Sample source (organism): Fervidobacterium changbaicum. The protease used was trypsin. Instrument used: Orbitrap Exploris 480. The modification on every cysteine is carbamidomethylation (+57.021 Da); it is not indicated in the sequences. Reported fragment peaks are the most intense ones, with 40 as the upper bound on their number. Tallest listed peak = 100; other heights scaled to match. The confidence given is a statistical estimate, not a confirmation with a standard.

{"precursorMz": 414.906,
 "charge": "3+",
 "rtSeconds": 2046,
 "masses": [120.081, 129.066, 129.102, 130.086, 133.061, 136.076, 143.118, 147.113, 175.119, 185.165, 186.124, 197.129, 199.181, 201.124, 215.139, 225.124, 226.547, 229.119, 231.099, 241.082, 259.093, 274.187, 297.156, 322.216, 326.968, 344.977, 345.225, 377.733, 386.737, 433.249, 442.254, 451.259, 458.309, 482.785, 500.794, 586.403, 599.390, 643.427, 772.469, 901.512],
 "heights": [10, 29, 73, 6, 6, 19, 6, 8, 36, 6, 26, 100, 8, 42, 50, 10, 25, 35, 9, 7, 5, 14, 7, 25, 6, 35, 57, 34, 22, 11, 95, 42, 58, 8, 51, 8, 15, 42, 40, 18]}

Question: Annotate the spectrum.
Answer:
175.119: y1
274.187: y2
345.225: y3
458.309: y4
586.403: y5
643.427: y6
322.216: y6^2+
772.469: y7
386.737: y7^2+
901.512: y8
451.259: y8^2+
500.794: y9^2+
377.733: y7-18^2+
442.254: y8-18^2+
225.124: b2-18
215.139: a2
186.124: internal GK
201.124: internal VE-28
229.119: internal VE
231.099: internal EE-28
241.082: internal EE-18
259.093: internal EE

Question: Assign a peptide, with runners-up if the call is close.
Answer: EIVEEGKIAVR
Confidence: 99%

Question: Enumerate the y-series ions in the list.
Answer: y1, y2, y3, y4, y5, y6, y7, y8 and y9.

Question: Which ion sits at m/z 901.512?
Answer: The peak at m/z 901.512 is assigned to y8, which represents the last 8 residues (EEGKIAVR), charge 1+.

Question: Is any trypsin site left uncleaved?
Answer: Cleavage was missed after K7, for a total of 1.

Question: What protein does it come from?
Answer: Ribosome-recycling factor (frr, A0ABX5QU71), residues 118 to 128.